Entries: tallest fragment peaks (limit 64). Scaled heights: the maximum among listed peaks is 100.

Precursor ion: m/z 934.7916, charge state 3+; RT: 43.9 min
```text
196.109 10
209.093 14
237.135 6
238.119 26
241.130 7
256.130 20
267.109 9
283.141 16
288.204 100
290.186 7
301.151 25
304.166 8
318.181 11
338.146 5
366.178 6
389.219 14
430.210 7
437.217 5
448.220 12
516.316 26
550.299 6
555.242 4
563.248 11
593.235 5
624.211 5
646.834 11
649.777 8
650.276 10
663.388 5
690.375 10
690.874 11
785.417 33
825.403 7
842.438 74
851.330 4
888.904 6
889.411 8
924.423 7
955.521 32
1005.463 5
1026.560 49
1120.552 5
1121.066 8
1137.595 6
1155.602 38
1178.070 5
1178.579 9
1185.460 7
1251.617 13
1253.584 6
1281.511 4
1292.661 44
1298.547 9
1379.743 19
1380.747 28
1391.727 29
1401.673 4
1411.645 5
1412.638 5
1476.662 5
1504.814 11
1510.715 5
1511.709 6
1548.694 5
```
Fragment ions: int. VH 237.135 | int. HE 267.109 | b2-H2O 283.141 | y2 288.204 | b2 301.151 | int. HEA 338.146 | int. VHE 366.178 | b3-H2O 430.210 | int. VHEA 437.217 | b3 448.220 | y4 516.316 | b4 563.248 | b9^2+ 593.235 | y12^2+ 646.834 | b10^2+ 649.777 | b5 650.276 | y7 785.417 | y8-NH3 825.403 | y8 842.438 | b14^2+ 888.904 | b14^2+ 13C 889.411 | b15^2+ 924.423 | y9 955.521 | y10 1026.560 | y20^2+ 1120.552 | y11-H2O 1137.595 | y11 1155.602 | y21^2+ 1178.070 | y21^2+ 13C 1178.579 | b9 1185.460 | y22^2+ 1251.617 | b10-NH3 1281.511 | y12 1292.661 | b10 1298.547 | y13 1391.727 | precursor^2+ 1401.673 | b11 1411.645 | b11 13C 1412.638 | y14 1504.814 | b12 1510.715 | b12 13C 1511.709
First choice: (cam)-DKFDSC(cam)NFNLIVHEAIGPGDLDLR - low; else DK(cam)FDSC(cam)NFNLIVHEAIGPGDLDLR - very low; else D(cam)KFDSC(cam)NFNLIVHEAIGPGDLDLR - very low
The site of the modification is ambiguous.

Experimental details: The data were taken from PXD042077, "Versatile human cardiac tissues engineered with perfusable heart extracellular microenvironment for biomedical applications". organism=Sus scrofa domesticus. The sample: material: decellularized heart extracellular matrix hydrogel. Proteins were digested with trypsin. Acquired on Q Exactive HF with HCD.